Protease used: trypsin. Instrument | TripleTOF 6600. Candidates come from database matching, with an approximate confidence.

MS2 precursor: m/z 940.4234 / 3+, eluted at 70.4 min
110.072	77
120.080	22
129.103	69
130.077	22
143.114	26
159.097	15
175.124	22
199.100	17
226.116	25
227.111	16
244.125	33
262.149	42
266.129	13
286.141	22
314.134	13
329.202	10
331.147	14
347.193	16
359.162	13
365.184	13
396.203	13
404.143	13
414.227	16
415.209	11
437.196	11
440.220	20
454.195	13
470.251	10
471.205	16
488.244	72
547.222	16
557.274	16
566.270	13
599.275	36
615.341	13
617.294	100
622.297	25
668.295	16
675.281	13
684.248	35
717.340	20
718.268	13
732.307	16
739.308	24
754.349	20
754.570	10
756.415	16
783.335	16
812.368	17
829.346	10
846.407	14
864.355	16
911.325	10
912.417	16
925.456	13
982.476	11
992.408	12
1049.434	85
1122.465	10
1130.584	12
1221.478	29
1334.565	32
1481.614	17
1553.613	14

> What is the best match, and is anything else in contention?
GIKDTSDQHVWAFLGDGEMDEPESR
Match confidence: 0.99

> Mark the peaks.
H immonium at 110.072, F immonium at 120.080, y2 at 262.149, internal LGD at 286.141, internal PES at 314.134, b4 at 414.227, y4 at 488.244, y5-H2O at 599.275, y5 at 617.294, b7 at 717.340, y6 at 732.307, b9 at 982.476, y8 at 992.408, y9 at 1049.434, y11 at 1221.478, y12 at 1334.565, y13 at 1481.614

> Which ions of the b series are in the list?
b4, b7 and b9.

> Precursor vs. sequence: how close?
By calculation the m/z is 940.4241, which means an error of -0.7 ppm.

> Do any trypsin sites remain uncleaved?
Yes, 1; the enzyme did not cut after K3.

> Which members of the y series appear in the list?
y2, y4, y5, y6, y8, y9, y11, y12 and y13.